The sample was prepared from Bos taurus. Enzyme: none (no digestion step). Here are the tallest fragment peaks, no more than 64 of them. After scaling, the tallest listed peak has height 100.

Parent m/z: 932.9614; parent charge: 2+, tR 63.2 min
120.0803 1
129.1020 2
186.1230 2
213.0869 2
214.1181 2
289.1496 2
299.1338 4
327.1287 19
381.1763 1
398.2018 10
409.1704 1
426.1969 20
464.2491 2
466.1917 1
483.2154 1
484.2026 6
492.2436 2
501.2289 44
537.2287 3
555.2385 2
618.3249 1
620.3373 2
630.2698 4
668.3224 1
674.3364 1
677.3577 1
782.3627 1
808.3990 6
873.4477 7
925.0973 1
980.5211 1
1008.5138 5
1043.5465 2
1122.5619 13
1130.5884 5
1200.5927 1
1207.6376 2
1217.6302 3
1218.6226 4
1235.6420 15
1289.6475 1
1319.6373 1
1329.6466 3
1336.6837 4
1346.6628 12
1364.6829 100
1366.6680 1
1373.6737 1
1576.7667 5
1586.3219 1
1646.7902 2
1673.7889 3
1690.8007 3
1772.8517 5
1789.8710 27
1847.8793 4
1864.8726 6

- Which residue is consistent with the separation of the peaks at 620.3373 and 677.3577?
  A difference of 57.0204 is observed; it matches glycine (G), residue mass 57.0215.

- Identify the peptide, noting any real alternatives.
  FSSGLKGMSLNLEPDNVG
Estimated probability: 99%
Alternatives: none in contention

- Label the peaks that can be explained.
  120.0803  Imm-F
186.1230  int(KG)
213.0869  int(PD)
214.1181  int(NV)
289.1496  y3
327.1287  int(PDN)
426.1969  int(PDNV)
464.2491  a5
483.2154  y5-H2O
484.2026  y5-NH3
492.2436  b5
501.2289  y5
618.3249  b12^2+
620.3373  b6
630.2698  y6
674.3364  b13-NH3^2+
677.3577  b7
808.3990  b8
980.5211  a10
1008.5138  b10
1122.5619  b11
1217.6302  b12-H2O
1218.6226  b12-NH3
1235.6420  b12
1336.6837  a13
1346.6628  b13-H2O
1364.6829  b13
1373.6737  y13
1576.7667  b15
1673.7889  b16-NH3
1690.8007  b16
1772.8517  b17-NH3
1789.8710  b17